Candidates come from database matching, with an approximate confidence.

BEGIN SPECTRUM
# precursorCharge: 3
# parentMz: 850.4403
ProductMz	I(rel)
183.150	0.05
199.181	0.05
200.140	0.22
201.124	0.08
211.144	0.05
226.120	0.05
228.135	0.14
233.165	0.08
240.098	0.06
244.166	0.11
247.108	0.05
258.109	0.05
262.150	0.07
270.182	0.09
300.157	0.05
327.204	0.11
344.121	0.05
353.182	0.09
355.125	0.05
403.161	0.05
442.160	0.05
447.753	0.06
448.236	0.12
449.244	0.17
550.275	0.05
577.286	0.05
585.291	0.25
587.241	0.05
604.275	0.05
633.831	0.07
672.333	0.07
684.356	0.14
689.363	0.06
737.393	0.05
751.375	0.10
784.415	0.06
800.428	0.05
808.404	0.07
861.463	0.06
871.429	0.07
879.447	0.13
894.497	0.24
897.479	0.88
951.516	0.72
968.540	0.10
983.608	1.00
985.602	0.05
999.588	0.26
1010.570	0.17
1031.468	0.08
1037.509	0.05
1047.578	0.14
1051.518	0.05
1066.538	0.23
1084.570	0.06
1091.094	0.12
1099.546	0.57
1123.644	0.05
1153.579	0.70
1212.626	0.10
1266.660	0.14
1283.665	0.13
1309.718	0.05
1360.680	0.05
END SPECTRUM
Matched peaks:
  183.150 internal-PL-CO
  201.124 internal-IS
  211.144 internal-PL
  240.098 b2
  262.150 y2
  300.157 internal-DLA
  353.182 b3
  447.753 y7(2+)
  448.236 y3
  550.275 b9(2+)
  577.286 y10(2+)
  585.291 y4
  633.831 y11(2+)
  684.356 y5
  894.497 y7
  951.516 y8
  1066.538 y9
  1099.546 b9
  1153.579 y10
  1212.626 b10
  1266.660 y11
  1283.665 b11
Interpretation: [Gln->pyro-Glu]-QQLFNKLEDLAISDGPLVHWSR [confident, 99%]
Mods: cyclisation to pyroglutamate on the N-terminus
Formula: C116H177N31O34
Mass error: -3.3 ppm
Matched intensity: 43%
Bonds covered: 13 of 21
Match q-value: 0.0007
Measured neutral mass: 2548.299 Da
Residues the ladder does not order: Q1-Q2, F4-D9, P16-L17, S21-R22

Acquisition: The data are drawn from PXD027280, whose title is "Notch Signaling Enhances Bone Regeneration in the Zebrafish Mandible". Taxonomy: Danio rerio. Conditions of this sample: material: regenerating mandible tissue. Digested with trypsin. Instrument: Q Exactive HF. The software merged each recognised isotope cluster into one peak at charge 1.